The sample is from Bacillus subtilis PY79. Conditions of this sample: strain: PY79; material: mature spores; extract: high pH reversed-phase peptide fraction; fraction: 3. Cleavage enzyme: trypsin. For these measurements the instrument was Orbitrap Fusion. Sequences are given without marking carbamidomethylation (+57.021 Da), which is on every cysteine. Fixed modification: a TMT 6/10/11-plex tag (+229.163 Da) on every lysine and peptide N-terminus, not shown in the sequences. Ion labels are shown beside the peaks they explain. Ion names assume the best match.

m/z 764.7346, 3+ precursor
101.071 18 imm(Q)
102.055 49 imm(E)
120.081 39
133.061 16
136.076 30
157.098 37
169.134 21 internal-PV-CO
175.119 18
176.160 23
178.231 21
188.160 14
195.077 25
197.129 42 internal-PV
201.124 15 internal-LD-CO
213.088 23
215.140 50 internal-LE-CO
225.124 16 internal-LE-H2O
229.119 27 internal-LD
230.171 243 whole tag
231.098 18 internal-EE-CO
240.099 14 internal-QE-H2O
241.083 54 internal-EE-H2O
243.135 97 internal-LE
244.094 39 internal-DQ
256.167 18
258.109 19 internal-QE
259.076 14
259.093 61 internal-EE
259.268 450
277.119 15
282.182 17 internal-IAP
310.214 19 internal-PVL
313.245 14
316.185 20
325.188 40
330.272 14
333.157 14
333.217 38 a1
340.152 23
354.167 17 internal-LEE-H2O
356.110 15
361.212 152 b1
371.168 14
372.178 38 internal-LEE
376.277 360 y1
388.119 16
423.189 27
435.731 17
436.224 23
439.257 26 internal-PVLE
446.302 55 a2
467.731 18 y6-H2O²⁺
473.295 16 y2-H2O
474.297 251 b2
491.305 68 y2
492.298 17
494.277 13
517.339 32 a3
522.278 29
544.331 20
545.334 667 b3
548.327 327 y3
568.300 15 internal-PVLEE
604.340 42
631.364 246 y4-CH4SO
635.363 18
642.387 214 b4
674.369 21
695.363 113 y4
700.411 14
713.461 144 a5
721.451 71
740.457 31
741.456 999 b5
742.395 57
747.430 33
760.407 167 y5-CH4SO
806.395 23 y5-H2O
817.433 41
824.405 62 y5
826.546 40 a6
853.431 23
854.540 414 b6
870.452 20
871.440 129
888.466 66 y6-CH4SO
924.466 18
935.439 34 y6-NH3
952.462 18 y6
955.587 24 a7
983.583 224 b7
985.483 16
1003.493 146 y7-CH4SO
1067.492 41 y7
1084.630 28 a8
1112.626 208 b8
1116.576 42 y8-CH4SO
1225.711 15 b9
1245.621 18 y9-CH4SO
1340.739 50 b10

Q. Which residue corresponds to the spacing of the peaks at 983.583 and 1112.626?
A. The separation is 129.043, consistent with glutamate (E) at residue mass 129.043.

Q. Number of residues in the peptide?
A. A total of 16 residues.

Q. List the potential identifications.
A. MIAPVLEELDQEM(+15.99)GDK
Match probability: 99%

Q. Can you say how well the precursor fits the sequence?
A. Computed m/z 764.7338, giving +1.1 ppm error.

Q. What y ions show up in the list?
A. y1, y2, y3, y4, y5, y6 and y7.

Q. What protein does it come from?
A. Thioredoxin (trxA, P14949), residues 34 to 49.